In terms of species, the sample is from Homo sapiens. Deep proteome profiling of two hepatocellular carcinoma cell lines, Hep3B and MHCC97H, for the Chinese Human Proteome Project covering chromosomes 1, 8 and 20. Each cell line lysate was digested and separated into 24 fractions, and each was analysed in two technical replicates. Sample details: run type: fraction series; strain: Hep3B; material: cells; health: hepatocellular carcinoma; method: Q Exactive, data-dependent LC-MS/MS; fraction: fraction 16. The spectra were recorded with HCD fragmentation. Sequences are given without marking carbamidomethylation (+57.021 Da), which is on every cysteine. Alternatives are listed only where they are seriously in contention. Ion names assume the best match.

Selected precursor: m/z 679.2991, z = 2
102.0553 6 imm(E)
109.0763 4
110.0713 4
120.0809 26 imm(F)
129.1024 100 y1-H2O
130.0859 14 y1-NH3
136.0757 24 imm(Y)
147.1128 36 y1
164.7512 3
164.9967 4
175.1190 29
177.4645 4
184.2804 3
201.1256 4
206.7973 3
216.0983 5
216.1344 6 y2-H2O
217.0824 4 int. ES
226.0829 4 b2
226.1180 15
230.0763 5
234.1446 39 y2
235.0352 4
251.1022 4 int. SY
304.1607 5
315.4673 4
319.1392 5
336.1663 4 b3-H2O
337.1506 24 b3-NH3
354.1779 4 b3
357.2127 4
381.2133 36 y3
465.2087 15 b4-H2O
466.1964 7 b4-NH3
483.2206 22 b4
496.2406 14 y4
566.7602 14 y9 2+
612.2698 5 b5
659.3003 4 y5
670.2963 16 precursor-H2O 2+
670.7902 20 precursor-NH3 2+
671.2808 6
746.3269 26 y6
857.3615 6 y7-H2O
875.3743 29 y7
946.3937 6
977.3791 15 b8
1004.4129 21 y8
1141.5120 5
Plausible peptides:
  [Gln->pyro-Glu]-QNKEESYDFSK 99%
Modifications: cyclisation to pyroglutamate on the N-terminus | Mass error: +0.2 ppm | Intensity explained: 82% | Cleavages seen: 9 of 10 | Neutral mass: 1356.584 Da | Stretches of unproven order: Q1-N2